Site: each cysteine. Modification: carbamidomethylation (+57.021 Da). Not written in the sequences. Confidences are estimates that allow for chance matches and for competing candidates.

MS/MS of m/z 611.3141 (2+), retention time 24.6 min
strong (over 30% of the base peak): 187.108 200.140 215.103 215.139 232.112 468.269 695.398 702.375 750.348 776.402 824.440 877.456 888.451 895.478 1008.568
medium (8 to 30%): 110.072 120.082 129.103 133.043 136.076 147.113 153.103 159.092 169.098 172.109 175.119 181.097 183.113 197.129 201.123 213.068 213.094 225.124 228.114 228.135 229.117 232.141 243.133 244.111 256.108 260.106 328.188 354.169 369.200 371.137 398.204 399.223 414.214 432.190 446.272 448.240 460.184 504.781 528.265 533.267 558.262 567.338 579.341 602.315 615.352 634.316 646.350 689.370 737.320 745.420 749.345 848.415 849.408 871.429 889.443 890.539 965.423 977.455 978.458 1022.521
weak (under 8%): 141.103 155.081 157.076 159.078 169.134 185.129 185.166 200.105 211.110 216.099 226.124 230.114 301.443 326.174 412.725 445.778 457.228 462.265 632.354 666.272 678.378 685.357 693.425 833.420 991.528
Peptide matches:
1. QAGGYVIAEGTR, probability 90%
Elemental formula: C52H84N16O18
Calculated mass: 1220.6149 Da
Precursor error: -1.1 ppm
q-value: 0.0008
Source protein: Regucalcin (rgn, Q6TLF6)
Position in protein: 65-76
Organism: Danio rerio
Precursor neutral mass: 1220.614 Da
Annotation: 136.076 (immonium Y), 172.109 (a2), 175.119 (y1), 200.105 (b2), 460.184 (b5-NH3), 533.267 (y5), 558.262 (b6-H2O), 602.315 (precursor-H2O 2+), 646.350 (y6), 689.370 (b7), 745.420 (y7), 871.429 (b9-H2O), 889.443 (b9), 1022.521 (y10)
Another precursor seems to contribute: ELEVDGDVTSR, charge 2, m/z 610.29; its peaks: 243.133 (b2), 462.265 (y4), 634.316 (y6), 749.345 (y7), 848.415 (y8), 977.455 (y9)

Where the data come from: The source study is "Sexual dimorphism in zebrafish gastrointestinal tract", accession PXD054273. The biological material was derived from Danio rerio. Conditions of this sample: material: gastrointestinal tract. enzyme=trypsin. How were the spectra acquired? On Q Exactive HF, using HCD.